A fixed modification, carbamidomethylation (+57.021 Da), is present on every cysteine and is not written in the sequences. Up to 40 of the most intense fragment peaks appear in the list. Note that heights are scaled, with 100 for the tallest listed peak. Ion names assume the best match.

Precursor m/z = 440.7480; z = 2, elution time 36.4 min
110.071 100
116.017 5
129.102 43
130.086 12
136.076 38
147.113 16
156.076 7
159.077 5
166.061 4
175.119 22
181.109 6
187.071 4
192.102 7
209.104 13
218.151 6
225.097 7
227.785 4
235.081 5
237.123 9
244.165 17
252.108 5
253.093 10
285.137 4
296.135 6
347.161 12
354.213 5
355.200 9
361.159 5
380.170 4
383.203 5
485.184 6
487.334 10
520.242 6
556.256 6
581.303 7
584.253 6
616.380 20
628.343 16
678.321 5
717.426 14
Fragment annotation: 175.119 y1+, 616.380 y5+, 717.426 y6+, 237.123 a2+, 136.076 immonium Y
Likeliest peptide: YTNLTLR, low; alternatively YTEAIKR, very low
More than one peptide fits the precursor and some of the fragments.
Neutral mass: 879.481 Da

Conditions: Biological source: Mus musculus. Digestion protease: trypsin. Instrument: Orbitrap Exploris 480, HCD.